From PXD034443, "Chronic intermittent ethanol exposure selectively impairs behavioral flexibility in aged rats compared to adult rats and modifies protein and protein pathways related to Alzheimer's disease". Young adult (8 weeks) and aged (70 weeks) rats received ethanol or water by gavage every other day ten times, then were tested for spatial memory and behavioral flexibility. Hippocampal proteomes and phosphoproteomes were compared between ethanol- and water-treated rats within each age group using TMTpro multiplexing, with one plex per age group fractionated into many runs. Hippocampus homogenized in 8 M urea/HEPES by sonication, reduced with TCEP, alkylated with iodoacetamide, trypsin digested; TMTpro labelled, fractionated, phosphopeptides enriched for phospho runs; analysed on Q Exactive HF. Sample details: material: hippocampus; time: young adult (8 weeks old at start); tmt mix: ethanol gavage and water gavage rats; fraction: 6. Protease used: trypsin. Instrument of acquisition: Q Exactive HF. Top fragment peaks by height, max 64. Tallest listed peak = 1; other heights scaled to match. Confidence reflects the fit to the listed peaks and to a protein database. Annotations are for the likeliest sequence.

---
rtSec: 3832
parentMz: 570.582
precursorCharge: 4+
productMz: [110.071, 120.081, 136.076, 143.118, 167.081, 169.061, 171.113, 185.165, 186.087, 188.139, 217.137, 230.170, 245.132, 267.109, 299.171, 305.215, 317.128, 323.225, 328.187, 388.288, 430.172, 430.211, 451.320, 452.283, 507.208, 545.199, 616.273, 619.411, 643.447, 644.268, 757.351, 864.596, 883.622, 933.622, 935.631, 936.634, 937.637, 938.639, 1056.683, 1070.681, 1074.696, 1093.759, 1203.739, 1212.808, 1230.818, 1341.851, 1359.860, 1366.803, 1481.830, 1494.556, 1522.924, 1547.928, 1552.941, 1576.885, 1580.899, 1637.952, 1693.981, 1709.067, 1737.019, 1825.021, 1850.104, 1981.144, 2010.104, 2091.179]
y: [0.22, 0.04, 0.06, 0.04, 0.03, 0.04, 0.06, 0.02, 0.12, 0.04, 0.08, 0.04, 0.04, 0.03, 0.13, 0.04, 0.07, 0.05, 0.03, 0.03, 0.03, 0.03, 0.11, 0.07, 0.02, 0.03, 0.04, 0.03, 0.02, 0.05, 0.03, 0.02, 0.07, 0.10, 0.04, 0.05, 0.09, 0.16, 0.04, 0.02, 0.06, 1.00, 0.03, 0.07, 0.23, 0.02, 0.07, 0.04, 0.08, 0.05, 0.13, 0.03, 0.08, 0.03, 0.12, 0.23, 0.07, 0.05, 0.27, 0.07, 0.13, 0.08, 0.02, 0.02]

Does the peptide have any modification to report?
Yes, as follows: a TMTpro tag on K13 and a TMTpro tag on K14.

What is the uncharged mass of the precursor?
Result 2278.299 Da; calc: (m/z − 1.00728) × 4.

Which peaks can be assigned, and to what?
[(451.320, "y_1 +K[TMTpro]"), (883.622, "y_2 +K[TMTpro]"), (1093.759, "y_4 +PL"), (1230.818, "y_5 +H"), (1359.860, "y_6 +E"), (1522.924, "y_7 +Y"), (1637.952, "y_8 +D"), (1737.019, "y_9 +V"), (1850.104, "y_10 +I"), (1981.144, "y_11 +M"), (171.113, "b_2 +LG"), (299.171, "b_3 +Q"), (430.211, "b_4 +M"), (1341.851, "y_6-H2O"), (2091.179, "y_12-H2O"), (143.118, "a_2"), (186.087, "internal-GQ"), (217.137, "internal-MI-CO"), (245.132, "internal-MI"), (267.109, "internal-EH"), (317.128, "internal-GQM"), (328.187, "internal-IVD"), (430.172, "internal-YEH"), (507.208, "internal-VDYE"), (545.199, "internal-DYEH"), (643.447, "internal-PLK[TMTpro]"), (110.071, "immonium H"), (136.076, "immonium Y"), (305.215, "tag ion")]

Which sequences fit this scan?
LGQMIVDYEHPLK[TMTpro]K[TMTpro], 0.99

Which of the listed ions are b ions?
b2, b3 and b4.

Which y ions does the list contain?
y1, y2, y4, y5, y6, y7, y8, y9, y10 and y11.